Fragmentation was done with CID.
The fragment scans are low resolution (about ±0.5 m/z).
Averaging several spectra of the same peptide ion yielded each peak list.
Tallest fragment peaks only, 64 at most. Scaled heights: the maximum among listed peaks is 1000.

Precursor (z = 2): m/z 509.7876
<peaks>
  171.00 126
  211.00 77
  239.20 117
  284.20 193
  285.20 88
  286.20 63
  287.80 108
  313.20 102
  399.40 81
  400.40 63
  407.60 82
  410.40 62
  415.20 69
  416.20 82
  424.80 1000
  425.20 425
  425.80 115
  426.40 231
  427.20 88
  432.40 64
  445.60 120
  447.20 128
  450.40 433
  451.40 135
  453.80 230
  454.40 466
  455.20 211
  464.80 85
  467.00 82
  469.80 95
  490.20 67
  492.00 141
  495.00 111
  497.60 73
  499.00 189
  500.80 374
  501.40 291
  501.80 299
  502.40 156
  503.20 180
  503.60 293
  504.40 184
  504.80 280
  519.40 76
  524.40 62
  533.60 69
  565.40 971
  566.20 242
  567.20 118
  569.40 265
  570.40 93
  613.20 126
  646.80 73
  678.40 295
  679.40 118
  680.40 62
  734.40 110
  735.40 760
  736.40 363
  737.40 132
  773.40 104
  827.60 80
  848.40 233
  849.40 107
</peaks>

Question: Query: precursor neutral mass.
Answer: Subtract 1.00728 from the m/z and multiply the result by 2: 1017.561 Da.

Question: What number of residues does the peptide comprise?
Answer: Residue count: 10.

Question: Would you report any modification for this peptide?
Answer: None.

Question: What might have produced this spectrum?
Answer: GLLGLDGFAR
P(correct): 0.99
Alternatives: -

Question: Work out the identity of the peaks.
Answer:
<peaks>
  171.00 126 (unassigned)
  211.00 77 (unassigned)
  239.20 117 (unassigned)
  284.20 193 (b3)
  285.20 88 (unassigned)
  286.20 63 (unassigned)
  287.80 108 (unassigned)
  313.20 102 (a4)
  399.40 81 (unassigned)
  400.40 63 (unassigned)
  407.60 82 (unassigned)
  410.40 62 (unassigned)
  415.20 69 (unassigned)
  416.20 82 (unassigned)
  424.80 1000 (y8++)
  425.20 425 (unassigned)
  425.80 115 (unassigned)
  426.40 231 (unassigned)
  427.20 88 (unassigned)
  432.40 64 (y4-H2O)
  445.60 120 (unassigned)
  447.20 128 (unassigned)
  450.40 433 (y4)
  451.40 135 (y4 13C)
  453.80 230 (unassigned)
  454.40 466 (b5)
  455.20 211 (unassigned)
  464.80 85 (unassigned)
  467.00 82 (unassigned)
  469.80 95 (unassigned)
  490.20 67 (unassigned)
  492.00 141 (unassigned)
  495.00 111 (unassigned)
  497.60 73 (unassigned)
  499.00 189 (unassigned)
  500.80 374 (prec-H2O++)
  501.40 291 (unassigned)
  501.80 299 (unassigned)
  502.40 156 (unassigned)
  503.20 180 (unassigned)
  503.60 293 (unassigned)
  504.40 184 (unassigned)
  504.80 280 (unassigned)
  519.40 76 (unassigned)
  524.40 62 (unassigned)
  533.60 69 (unassigned)
  565.40 971 (y5)
  566.20 242 (unassigned)
  567.20 118 (unassigned)
  569.40 265 (b6)
  570.40 93 (b6 13C)
  613.20 126 (unassigned)
  646.80 73 (unassigned)
  678.40 295 (y6)
  679.40 118 (y6 13C)
  680.40 62 (unassigned)
  734.40 110 (unassigned)
  735.40 760 (y7)
  736.40 363 (y7 13C)
  737.40 132 (unassigned)
  773.40 104 (b8)
  827.60 80 (unassigned)
  848.40 233 (y8)
  849.40 107 (y8 13C)
</peaks>

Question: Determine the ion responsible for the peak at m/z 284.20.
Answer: The ion observed at m/z 284.20 is b3. It represents the first 3 residues (GLL), charge 1+.

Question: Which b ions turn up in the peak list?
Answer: b3, b5, b6 and b8.

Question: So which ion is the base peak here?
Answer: At m/z 424.80 the ion is y8++, which denotes the last 8 residues (LGLDGFAR), charge 2+.